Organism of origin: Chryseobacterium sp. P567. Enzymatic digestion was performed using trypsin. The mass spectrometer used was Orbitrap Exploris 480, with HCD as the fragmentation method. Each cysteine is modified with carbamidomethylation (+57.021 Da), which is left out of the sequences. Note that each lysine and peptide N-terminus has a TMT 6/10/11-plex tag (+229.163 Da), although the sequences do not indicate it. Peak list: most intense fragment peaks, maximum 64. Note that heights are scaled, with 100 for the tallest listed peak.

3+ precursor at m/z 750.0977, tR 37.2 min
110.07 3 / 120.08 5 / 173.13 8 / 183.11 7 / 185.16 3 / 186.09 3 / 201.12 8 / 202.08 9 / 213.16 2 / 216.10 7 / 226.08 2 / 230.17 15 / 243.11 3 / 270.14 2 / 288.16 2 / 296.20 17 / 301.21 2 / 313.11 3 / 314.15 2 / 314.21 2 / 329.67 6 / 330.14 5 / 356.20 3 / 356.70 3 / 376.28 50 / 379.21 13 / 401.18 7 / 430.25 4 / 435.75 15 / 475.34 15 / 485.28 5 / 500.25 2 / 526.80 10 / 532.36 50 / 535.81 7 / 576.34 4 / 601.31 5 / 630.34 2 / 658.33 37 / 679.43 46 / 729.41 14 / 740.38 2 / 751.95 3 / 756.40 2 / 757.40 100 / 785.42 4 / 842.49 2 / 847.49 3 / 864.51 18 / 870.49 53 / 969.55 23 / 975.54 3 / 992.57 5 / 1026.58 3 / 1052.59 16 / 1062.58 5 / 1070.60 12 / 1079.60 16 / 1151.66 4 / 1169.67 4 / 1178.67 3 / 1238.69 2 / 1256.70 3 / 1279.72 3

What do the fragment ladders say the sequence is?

Neutral mass 2247.271 Da (precursor m/z 750.0977, 3+).

The y ions, taken from the C-terminus, build up from water plus a proton (19.018):
y1 376.28: +357.26 = K(+229.16)
y2 475.34: +99.06 = V
y3 532.36: +57.02 = G
y4 679.43: +147.07 = F
y6 864.51: +185.08 = a gap that fits A + N, or G + Q (order open)
y7 992.57: +128.06 = Q
y8 1079.60: +87.03 = S
y9 1178.67: +99.07 = V
y10 1279.72: +101.05 = T
From: last y ion; to: whole peptide (MH+); difference: 968.56 = an open gap

b ladder, starting at 1.007 for a proton, read from the N-terminus:
b1 301.21: +300.20 = A with the terminal +229.16
b2 430.25: +129.04 = E
b4 601.31: +171.06 = a gap that fits G + N (order open)
b5 658.33: +57.02 = G
b6 757.40: +99.07 = V
b7 870.49: +113.09 = L/I
b8 969.55: +99.06 = V
b9 1070.60: +101.05 = T
b10 1169.67: +99.07 = V
b11 1256.70: +87.03 = S

The steps fix AE<gap 171.06>GVLVTVSQ<gap 185.08>FGVK, where a mass stands for residues that they leave open. Any L could be I.

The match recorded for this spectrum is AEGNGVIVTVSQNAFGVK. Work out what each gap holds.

- GN: calculated 171.064, observed 171.06
- NA: calculated 185.080, observed 185.08
The whole peptide comes to 2247.263 Da, against 2247.271 measured.

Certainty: confident, 99%
Annotated peaks: b6 = 757.40 | b7 = 870.49 | y1 = 376.28 | y3 = 532.36 | y4 = 679.43 | b5 = 658.33 | b8 = 969.55 | y6 = 864.51 | int(IVT-H2O) = 296.20 | y8 = 1079.60 | b9-H2O = 1052.59 | y2 = 475.34 | tag ion = 230.17 | a6 = 729.41 | b9 = 1070.60 | int(VT) = 201.12 | int(VT-CO) = 173.13 | int(SQ) = 216.10 | int(SQNA) = 401.18 | int(VT-H2O) = 183.11 | int(SQN) = 330.14 | y7 = 992.57 | y8-NH3 = 1062.58 | imm. F = 120.08 | b4 = 601.31 | b10-H2O = 1151.66 | b10 = 1169.67 | b2 = 430.25 | y7-NH3 = 975.54 | y6-NH3 = 847.49 | b11 = 1256.70 | y9 = 1178.67 | int(NA) = 186.09 | int(VI-CO) = 185.16 | int(QN) = 243.11 | y10 = 1279.72 | a7 = 842.49 | b1 = 301.21 | int(IVT) = 314.21 | int(TVS) = 288.16 | b6-NH3 = 740.38 | int(QNA) = 314.15 | int(TVS-H2O) = 270.14 | int(VI) = 213.16 | b11-H2O = 1238.69